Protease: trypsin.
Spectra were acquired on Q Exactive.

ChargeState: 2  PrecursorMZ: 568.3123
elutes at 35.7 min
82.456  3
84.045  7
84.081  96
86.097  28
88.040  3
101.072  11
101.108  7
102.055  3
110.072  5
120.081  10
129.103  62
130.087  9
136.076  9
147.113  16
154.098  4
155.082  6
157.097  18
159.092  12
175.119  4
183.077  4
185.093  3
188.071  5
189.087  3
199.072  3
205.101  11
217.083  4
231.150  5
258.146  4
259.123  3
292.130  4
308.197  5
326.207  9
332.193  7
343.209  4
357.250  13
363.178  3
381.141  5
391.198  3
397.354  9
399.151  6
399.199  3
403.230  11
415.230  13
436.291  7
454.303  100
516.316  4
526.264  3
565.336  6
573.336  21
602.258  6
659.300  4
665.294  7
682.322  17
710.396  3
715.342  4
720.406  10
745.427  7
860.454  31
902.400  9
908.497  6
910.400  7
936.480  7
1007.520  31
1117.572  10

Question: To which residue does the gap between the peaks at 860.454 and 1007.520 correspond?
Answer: Between the peaks lies a gap of 147.066, matching phenylalanine (F), for which the residue mass is 147.068.

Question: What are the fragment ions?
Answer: y(1) (147.113), y(3) (357.250), y(4) (454.303), y(6) (745.427), y(7) (860.454), y(8) (1007.520), b(3) (391.198), b(5) (682.322), y(1)-H2O (129.103), y(1)-NH3 (130.087), y(4)-H2O (436.291), y(5)-NH3 (565.336), b(5)-NH3 (665.294), a(1) (101.108), int(PPL) (308.197), Imm-Q-NH3 (84.045), Imm-K-NH3 (84.081), Imm-L/I (86.097), Imm-D (88.040), Imm-Q (101.072), Imm-F (120.081), Imm-Y (136.076)

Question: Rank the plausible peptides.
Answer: KFDYQPPLK (prob. 0.99)
Looks chimeric with: QADTFGLAGQK, 2+, precursor 568.29. Ions: y(3) (332.193), y(4) (403.230), y(5) (516.316), y(6) (573.336), y(7) (720.406), y(9) (936.480)